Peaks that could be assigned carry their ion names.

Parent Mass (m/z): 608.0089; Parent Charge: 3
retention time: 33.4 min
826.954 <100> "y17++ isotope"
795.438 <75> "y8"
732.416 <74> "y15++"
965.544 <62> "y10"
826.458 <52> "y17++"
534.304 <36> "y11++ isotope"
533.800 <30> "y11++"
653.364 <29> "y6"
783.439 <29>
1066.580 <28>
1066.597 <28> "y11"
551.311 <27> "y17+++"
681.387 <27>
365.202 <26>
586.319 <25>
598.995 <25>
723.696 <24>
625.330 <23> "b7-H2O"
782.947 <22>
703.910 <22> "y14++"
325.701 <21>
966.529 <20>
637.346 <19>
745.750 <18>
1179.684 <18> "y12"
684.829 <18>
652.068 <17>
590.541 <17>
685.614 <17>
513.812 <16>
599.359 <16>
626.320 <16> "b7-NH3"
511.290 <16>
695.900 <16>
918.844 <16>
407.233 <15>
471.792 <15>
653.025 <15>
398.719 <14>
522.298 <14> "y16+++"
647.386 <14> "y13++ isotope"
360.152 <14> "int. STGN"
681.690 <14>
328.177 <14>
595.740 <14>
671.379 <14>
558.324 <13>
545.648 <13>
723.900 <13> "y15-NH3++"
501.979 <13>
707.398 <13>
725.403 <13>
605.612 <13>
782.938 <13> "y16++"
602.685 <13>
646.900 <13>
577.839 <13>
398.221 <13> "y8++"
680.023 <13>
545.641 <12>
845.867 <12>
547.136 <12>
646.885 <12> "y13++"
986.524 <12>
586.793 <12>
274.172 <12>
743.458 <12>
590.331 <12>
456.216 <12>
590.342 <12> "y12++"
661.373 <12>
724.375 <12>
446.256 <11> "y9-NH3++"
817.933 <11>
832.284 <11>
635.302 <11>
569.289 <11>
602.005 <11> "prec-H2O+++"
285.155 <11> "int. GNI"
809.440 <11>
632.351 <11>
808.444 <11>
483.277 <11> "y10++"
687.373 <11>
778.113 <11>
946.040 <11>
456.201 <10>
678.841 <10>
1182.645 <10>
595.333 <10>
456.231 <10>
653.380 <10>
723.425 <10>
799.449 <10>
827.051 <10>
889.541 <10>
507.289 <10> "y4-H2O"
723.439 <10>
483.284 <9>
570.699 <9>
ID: GISTGNIITGLAAGAKSYK
Estimated probability: 0.99
PTMs: none
Theoretical neutral mass: 1820.9996 Da
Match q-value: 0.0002
Protein match: Carbamoyl-phosphate synthase [ammonia], mitochondrial (Cps1, Q8C196)
Measured neutral mass: 1821.005 Da
Residues whose order the peaks leave open: G1-I2, G10-L11, G14-K19

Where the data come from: Organism(s): Mus musculus. The sample: material: liver; extract: endogenous peptide extract. Protease: none. Data acquired on timsTOF HT.